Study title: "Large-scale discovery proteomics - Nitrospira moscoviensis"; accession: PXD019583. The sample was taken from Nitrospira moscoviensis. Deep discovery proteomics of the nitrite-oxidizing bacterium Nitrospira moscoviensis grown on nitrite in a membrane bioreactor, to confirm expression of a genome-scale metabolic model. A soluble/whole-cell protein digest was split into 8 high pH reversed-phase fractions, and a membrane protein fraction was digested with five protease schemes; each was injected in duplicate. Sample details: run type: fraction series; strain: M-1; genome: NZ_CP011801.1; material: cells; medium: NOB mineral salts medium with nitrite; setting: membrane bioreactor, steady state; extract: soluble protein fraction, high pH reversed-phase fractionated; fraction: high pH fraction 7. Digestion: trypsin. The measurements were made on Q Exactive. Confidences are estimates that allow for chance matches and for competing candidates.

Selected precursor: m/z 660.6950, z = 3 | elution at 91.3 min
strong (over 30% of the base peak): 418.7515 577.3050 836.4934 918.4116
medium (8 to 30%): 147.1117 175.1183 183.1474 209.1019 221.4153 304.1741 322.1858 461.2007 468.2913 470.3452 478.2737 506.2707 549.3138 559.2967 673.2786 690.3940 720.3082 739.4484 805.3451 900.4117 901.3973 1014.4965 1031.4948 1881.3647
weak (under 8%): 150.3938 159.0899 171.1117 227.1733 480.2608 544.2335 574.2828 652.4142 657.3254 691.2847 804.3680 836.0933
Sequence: LPTFDTENLIPSALHAIK
Reliability: secure, 99%
Elemental formula: C91H146N22O27
Precursor error: -4.8 ppm
Matched intensity: 72%
Bond coverage: 9 of 17
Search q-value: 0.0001
Measured neutral mass: 1979.063 Da
Ion assignments:
mz,ion
147.1117,y1
183.1474,a2
209.1019,internal HA
227.1733,internal LI
322.1858,internal ALH
418.7515,y8²⁺
461.2007,internal PTFD
468.2913,y4
506.2707,internal PSALH
574.2828,b5
577.3050,internal PSALHA
652.4142,y6
657.3254,b6-H2O
691.2847,internal PTFDTE
739.4484,y7
804.3680,b7
836.4934,y8
900.4117,b8-H2O
901.3973,b8-NH3
918.4116,b8
1031.4948,b9